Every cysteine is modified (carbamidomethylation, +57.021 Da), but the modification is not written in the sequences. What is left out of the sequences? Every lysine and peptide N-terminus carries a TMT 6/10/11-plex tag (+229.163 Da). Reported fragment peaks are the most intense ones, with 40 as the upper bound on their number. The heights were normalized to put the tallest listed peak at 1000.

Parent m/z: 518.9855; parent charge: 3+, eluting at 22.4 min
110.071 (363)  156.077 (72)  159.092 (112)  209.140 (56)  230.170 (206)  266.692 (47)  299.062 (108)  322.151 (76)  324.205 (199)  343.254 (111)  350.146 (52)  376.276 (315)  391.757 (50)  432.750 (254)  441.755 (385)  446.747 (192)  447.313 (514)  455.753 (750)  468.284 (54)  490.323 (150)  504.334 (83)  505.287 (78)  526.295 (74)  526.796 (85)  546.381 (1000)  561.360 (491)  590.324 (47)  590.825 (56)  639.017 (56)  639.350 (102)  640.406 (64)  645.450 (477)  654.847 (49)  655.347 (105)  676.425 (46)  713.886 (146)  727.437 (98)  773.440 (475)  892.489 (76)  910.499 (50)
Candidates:
#1 IFAPN[+0.9840]HVVAK, high
Molecular formula: C68[13C]8H121N15[15N]2O17
Calculated mass: 1553.9335 Da
Precursor error: +0.7 ppm
Intensity explained: 70%
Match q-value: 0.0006
Protein match: Large ribosomal subunit protein eL20 (RPL18A, Q02543)
Species: Homo sapiens
Precursor neutral mass: 1553.935 Da
Fragment assignments: y3 at 546.381; b6 2+ at 455.753; y2 at 447.313; b3 at 561.360; y4 at 645.450; b5 at 773.440; immonium H at 110.071; y1 at 376.276; tag ion at 230.170; b6-H2O 2+ at 446.747; b2 at 490.323; b1 at 343.254; b7 2+ at 505.287; b6-H2O at 892.489; b4-H2O at 640.406; int. PN[+0.9840]H at 350.146; b6 at 910.499; y5 2+ at 391.757

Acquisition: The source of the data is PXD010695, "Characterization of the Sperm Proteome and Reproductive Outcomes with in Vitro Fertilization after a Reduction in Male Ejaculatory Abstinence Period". The origin of the sample is Homo sapiens. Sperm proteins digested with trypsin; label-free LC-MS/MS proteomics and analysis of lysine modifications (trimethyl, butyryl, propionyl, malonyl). The sample: material: sperm from semen; clinical group: normal. Digest: trypsin. Acquired on Orbitrap Fusion with HCD.